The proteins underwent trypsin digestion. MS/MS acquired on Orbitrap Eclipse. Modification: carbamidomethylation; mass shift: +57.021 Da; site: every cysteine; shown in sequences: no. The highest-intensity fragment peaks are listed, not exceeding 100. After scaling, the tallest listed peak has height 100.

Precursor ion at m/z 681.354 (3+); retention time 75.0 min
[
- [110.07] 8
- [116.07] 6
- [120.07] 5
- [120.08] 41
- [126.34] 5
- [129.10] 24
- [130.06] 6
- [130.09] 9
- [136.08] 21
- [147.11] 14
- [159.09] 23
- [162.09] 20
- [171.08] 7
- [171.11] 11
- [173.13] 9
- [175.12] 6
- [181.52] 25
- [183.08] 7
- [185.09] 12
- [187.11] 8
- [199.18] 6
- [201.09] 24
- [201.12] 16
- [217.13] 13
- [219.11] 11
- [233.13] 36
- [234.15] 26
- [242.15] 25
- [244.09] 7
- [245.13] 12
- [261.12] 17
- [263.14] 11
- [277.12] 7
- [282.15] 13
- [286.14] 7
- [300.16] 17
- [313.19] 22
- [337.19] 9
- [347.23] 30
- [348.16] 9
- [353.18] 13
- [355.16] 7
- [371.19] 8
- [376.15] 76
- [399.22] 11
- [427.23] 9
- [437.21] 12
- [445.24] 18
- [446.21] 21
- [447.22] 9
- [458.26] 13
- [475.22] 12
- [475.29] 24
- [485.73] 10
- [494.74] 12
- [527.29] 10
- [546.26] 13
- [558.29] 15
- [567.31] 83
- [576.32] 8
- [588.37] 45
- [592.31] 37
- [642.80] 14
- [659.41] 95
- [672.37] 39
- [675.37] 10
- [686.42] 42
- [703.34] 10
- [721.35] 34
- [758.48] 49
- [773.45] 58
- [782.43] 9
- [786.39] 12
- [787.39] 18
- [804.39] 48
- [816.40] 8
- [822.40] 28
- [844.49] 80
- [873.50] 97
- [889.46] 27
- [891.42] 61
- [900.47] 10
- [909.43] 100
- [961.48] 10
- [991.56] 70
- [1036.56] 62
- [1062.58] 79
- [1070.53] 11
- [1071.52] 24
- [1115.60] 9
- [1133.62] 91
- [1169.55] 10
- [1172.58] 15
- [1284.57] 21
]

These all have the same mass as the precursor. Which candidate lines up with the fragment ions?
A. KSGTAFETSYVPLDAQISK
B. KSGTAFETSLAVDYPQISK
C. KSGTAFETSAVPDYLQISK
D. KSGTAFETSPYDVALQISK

Pick D, KSGTAFETSPYDVALQISK.

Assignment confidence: 0.99
Fragment annotation:
| m/z | ion |
|---|---|
| 120.08 | immonium F |
| 129.10 | y1-H2O |
| 130.09 | y1-NH3 |
| 136.08 | immonium Y |
| 147.11 | y1 |
| 171.11 | internal VA |
| 173.13 | internal IS-CO |
| 185.09 | internal SP |
| 201.12 | internal IS |
| 219.11 | internal AF |
| 233.13 | internal PY-CO |
| 234.15 | y2 |
| 242.15 | internal LQ |
| 261.12 | internal PY |
| 277.12 | internal FE |
| 286.14 | internal TSP |
| 313.19 | internal ALQ |
| 347.23 | y3 |
| 348.16 | internal AFE |
| 376.15 | internal PYD |
| 399.22 | internal DVAL |
| 427.23 | b5-H2O |
| 445.24 | b5 |
| 446.21 | b9-H2O²⁺ |
| 458.26 | y4-NH3 |
| 475.22 | internal PYDV |
| 475.29 | y4 |
| 494.74 | b10-H2O²⁺ |
| 546.26 | internal PYDVA |
| 567.31 | y10²⁺ |
| 588.37 | y5 |
| 592.31 | b6 |
| 642.80 | b12²⁺ |
| 659.41 | y6 |
| 703.34 | b7-H2O |
| 721.35 | b7 |
| 758.48 | y7 |
| 804.39 | b8-H2O |
| 822.40 | b8 |
| 873.50 | y8 |
| 891.42 | b9-H2O |
| 909.43 | b9 |
| 1036.56 | y9 |
| 1133.62 | y10 |
| 1169.55 | b11 |
| 1284.57 | b12 |